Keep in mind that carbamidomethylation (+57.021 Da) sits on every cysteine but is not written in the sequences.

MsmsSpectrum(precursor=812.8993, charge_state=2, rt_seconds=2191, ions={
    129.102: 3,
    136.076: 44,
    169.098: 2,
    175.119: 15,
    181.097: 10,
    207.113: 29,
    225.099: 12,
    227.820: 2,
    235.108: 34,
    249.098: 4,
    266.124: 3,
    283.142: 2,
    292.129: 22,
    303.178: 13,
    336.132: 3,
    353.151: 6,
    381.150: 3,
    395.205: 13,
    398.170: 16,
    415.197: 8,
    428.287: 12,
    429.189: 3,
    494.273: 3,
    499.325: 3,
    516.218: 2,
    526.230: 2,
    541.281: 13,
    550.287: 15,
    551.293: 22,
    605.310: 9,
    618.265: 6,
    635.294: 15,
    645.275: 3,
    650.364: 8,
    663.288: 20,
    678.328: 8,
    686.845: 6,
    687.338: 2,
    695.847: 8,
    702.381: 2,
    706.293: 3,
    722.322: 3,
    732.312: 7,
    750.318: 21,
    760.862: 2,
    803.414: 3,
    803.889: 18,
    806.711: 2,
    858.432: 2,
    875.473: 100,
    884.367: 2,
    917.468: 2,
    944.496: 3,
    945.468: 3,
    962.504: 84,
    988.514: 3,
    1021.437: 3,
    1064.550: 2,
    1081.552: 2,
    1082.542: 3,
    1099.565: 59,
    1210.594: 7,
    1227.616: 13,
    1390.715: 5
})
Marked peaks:
136.076  immonium Y
175.119  y1
207.113  a2
225.099  internal HS
235.108  b2
266.124  internal QH
292.129  internal YQ
395.205  y3
398.170  b3
429.189  internal YQH
494.273  y4
516.218  internal YQHS
526.230  b4
541.281  y10-H2O++
550.287  y10++
551.293  y5
605.310  y11-H2O++
635.294  a5
645.275  b5-H2O
650.364  y6
663.288  b5
686.845  y12-H2O++
687.338  y12-NH3++
695.847  y12++
722.322  a6
732.312  b6-H2O
750.318  b6
760.862  y13-NH3++
803.889  precursor-H2O++
875.473  y8
944.496  y9-H2O
962.504  y9
1081.552  y10-H2O
1082.542  y10-NH3
1099.565  y10
1210.594  y11-NH3
1227.616  y11
Putative peptide: SFYQHSPQVGVGYR
How sure: 0.99
Other contenders: none close
Modified residues: none
Theoretical neutral mass: 1623.7794 Da
Error: +2.9 ppm
Matched intensity: 84%
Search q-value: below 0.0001
Organism: Myxococcus xanthus
Residues the ladder does not order: S1-F2, P7-Q8, G12-Y13

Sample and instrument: Source species: Myxococcus xanthus DK 1622. Sample details: strain: DK1622 derivative. Protein cleavage by trypsin. The instrument in this experiment was Q Exactive.